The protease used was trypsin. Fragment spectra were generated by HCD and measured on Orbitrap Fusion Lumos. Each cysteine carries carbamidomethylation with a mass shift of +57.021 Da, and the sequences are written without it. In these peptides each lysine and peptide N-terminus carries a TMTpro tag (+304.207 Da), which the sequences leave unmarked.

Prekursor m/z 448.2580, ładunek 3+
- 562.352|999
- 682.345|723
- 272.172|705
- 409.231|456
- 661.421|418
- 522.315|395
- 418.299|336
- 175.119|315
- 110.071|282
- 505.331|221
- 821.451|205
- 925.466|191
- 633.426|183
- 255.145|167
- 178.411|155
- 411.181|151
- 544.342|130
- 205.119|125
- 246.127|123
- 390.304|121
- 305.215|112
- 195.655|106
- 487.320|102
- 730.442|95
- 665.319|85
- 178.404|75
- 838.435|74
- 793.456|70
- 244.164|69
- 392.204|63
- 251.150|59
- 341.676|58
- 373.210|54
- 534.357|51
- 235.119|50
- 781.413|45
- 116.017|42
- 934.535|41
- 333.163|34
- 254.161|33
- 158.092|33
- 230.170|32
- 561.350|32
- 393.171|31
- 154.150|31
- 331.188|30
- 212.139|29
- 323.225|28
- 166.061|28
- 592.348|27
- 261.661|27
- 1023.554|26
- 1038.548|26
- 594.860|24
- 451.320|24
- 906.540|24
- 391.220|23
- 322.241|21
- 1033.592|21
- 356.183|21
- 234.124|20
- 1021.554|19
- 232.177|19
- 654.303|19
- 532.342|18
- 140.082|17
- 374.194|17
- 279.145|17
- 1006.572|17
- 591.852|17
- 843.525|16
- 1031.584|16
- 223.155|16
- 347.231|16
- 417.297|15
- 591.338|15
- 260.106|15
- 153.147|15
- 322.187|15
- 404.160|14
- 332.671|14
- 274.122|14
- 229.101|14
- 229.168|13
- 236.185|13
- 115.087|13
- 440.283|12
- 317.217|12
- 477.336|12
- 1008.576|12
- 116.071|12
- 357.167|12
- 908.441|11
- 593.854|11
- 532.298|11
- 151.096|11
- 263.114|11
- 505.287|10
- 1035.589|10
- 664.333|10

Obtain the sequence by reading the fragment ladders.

Neutral mass 1341.752 Da (precursor m/z 448.2580, 3+).

y series | from C-terminus | start H2O + H+ (19.018):
y1 175.119: +156.101 = R
y2 272.172: +97.053 = P
y3 409.231: +137.059 = H
y4 522.315: +113.084 = L/I
y5 682.345: +160.030 = C(+57.02)
y6 781.413: +99.068 = V
y7 838.435: +57.022 = G
y8 925.466: +87.031 = S
From the last y ion up to MH+: 417.29 = L/I with the terminal +304.21

b ladder from the N-terminus, baseline proton = 1.007:
b1 418.299: +417.292 = L/I with the terminal +304.21
b2 505.331: +87.032 = S
b3 562.352: +57.021 = G
b4 661.421: +99.069 = V
b5 821.451: +160.030 = C(+57.02)
b6 934.535: +113.084 = L/I
MH+ minus water minus the last b ion: 390.21 = an open gap

The peptide matched here is ISGVCIHPR; its mass is calculated as 1341.751 Da. The mass differences alone cannot distinguish L from I.

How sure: almost certain, 99%
Fragment ions:
562.352  b3
682.345  y5
272.172  y2
409.231  y3
661.421  b4
522.315  y4
418.299  b1
175.119  y1
110.071  imm(H)
505.331  b2
821.451  b5
925.466  y8
633.426  a4
255.145  y2-NH3
411.181  int. CIH
544.342  b3-H2O
205.119  y3^2
246.127  int. CI-CO
390.304  a1
305.215  intact tag
487.320  b2-H2O
665.319  y5-NH3
838.435  y7
793.456  a5
392.204  y3-NH3
251.150  int. IH
341.676  y5^2
534.357  a3
235.119  int. HP
781.413  y6
934.535  b6
333.163  y5-NH3^2
254.161  y2-H2O
158.092  y1-NH3
261.661  y4^2
906.540  a6
391.220  y3-H2O
223.155  int. IH-CO
260.106  int. VC
404.160  int. SGVC
274.122  int. CI
477.336  a2
908.441  y8-NH3
505.287  y4-NH3